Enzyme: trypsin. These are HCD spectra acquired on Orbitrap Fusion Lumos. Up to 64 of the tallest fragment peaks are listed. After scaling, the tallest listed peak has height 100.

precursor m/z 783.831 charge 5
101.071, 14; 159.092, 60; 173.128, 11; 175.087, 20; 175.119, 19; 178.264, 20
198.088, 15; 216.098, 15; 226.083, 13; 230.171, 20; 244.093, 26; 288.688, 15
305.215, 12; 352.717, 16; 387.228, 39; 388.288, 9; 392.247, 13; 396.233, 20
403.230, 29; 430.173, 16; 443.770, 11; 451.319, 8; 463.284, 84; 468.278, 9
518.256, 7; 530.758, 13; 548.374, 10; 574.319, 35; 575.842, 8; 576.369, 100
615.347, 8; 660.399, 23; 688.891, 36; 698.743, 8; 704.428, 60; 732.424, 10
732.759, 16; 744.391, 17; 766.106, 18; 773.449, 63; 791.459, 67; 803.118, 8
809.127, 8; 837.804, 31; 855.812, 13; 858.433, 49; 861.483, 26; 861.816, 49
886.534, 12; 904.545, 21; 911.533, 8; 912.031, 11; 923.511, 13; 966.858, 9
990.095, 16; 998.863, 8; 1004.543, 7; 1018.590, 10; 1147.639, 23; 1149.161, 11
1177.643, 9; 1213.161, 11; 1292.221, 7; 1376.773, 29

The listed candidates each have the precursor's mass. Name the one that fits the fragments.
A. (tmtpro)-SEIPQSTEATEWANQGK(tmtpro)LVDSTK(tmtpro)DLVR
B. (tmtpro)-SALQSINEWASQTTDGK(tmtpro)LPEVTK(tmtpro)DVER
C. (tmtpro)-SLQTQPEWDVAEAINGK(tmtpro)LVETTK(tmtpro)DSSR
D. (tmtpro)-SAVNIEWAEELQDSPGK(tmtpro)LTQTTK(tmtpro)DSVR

The answer is (tmtpro)-SALQSINEWASQTTDGK(tmtpro)LPEVTK(tmtpro)DVER, option B.

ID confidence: almost certain, 99%
Fragment annotation: {"y1": 175.119, "y3": 403.230, "y4": 518.256, "y7²⁺": 575.842, "y9": 1376.773, "y9²⁺": 688.891, "y12²⁺": 990.095, "y12³⁺": 660.399, "y13³⁺": 698.743, "y14³⁺": 732.424, "y15³⁺": 766.106, "y17³⁺": 837.804, "y18³⁺": 861.483, "y19³⁺": 923.511, "y21³⁺": 1004.543, "b1": 392.247, "b2": 463.284, "b3": 576.369, "b4": 704.428, "b5": 791.459, "b6": 904.545, "b7": 1018.590, "b8": 1147.639, "b5-H2O": 773.449, "b6-H2O": 886.534, "a3": 548.374, "int QS-H2O": 198.088, "int QS": 216.098, "int NE-H2O": 226.083, "int NE": 244.093, "int NEW": 430.173, "immonium Q": 101.071, "immonium W": 159.092, "whole tag": 305.215, "y14³⁺ isotope": 732.759, "y18³⁺ isotope": 861.816}